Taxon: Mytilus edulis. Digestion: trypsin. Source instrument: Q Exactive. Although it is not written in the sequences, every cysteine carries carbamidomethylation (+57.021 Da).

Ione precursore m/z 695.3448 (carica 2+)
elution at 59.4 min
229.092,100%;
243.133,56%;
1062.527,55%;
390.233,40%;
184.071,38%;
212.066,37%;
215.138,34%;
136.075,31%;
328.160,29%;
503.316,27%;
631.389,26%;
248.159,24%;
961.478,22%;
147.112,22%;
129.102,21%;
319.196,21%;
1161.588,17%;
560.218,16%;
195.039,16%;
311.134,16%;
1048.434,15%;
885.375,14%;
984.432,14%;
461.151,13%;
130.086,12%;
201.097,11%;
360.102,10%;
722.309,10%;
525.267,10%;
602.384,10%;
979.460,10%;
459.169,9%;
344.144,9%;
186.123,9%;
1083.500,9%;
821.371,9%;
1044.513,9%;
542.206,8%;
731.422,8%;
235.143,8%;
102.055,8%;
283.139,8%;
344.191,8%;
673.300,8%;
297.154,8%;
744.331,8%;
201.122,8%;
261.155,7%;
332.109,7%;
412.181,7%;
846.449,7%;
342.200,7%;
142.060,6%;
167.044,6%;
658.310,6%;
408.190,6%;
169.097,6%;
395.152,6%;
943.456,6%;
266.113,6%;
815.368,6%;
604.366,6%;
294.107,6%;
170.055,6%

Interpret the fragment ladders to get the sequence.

The precursor at m/z 695.3448 with charge 2+ has a neutral mass of 1388.675 Da.

The y-ion series, read from the C-terminus, with a start of 19.018 (water plus a proton):
y1 147.112: +128.094 = K
y2 248.159: +101.047 = T
y3 319.196: +71.037 = A
y4 390.233: +71.037 = A
y5 503.316: +113.083 = L/I
y6 602.384: +99.068 = V
y7 731.422: +129.038 = E
y8 846.449: +115.027 = D
y9 961.478: +115.029 = D
y10 1062.527: +101.049 = T
y11 1161.588: +99.061 = V
Final y -> MH+: 228.09 = maybe D + L/I, or E + V, or M + P, or N + N; order not shown

We read the b series from the N-terminus, starting from a proton (1.007):
b2 229.092: +228.085 = maybe M + P, or N + N; order not shown
b3 328.160: +99.068 = V

Together the steps give [228.085 Da]VTDDEVLAATK, with each open stretch written as its mass. Any L could be I.

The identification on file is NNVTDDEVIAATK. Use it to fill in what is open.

- NN: calculated 228.086, observed 228.085
The peptide's calculated mass is 1388.678 Da.

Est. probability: 99%
Assigned peaks:
ion	m/z
y1	147.112
y2	248.159
y3	319.196
y4	390.233
y5	503.316
y6	602.384
y7	731.422
y8	846.449
y9	961.478
y10	1062.527
y11	1161.588
b2	229.092
b3	328.160
y1-H2O	129.102
y1-NH3	130.086
y10-H2O	1044.513
b2-NH3	212.066
b3-NH3	311.134
b4-NH3	412.181
a2	201.097
internal-VT	201.122
internal-TDD	332.109
internal-EVI	342.200
internal-DEV	344.144
internal-DDE	360.102
internal-DDEV	459.169
internal-TDDE	461.151
immonium E	102.055